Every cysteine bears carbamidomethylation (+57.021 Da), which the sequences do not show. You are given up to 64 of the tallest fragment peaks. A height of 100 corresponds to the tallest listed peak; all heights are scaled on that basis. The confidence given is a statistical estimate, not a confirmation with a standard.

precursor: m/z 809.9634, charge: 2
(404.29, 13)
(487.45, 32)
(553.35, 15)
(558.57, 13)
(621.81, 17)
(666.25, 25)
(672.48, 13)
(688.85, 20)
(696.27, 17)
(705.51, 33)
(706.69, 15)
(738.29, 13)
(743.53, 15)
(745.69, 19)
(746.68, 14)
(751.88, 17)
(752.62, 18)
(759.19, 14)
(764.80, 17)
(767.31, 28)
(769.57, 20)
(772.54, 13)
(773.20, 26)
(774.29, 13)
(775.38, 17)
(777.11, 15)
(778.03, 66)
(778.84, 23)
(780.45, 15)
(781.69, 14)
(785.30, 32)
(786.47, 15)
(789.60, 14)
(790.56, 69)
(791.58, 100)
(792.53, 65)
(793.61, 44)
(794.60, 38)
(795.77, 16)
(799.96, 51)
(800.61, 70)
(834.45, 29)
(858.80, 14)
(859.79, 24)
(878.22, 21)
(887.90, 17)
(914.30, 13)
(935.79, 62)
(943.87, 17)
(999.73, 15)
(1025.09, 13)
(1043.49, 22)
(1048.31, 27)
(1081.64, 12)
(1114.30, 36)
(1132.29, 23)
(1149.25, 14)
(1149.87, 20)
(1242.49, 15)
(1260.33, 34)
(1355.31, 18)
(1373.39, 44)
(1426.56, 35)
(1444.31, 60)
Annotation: 800.61 is prec-H2O^2; 1373.39 is b13; 1426.56 is b14-H2O; 1260.33 is b12; 785.30 is b8; 834.45 is y7; 767.31 is b8-H2O; 1048.31 is y9; 666.25 is b7-H2O; 1132.29 is b11; 1043.49 is b10-H2O; 1242.49 is b12-H2O; 786.47 is b8 M+1; 1149.25 is y10; 914.30 is b9
Candidate: VLSAVTITEFAQLAR
Assignment confidence: very strong, 99%
Competing matches: none found
Mass error: +2.0 ppm
Matched intensity: 25%
Backbone bonds with an ion: 7 of 14
Organism: Trypanosoma brucei
Order not fixed by the main ion series: V1-V5, I7-T8, F10-A11, A14-R15

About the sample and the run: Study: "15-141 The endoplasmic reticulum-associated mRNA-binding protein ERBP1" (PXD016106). The analysed material came from Trypanosoma brucei. Enzyme: trypsin. The instrument in this experiment was LTQ Orbitrap; ions were fragmented by CID. Low-resolution MS/MS; allow 0.5 m/z on fragment masses.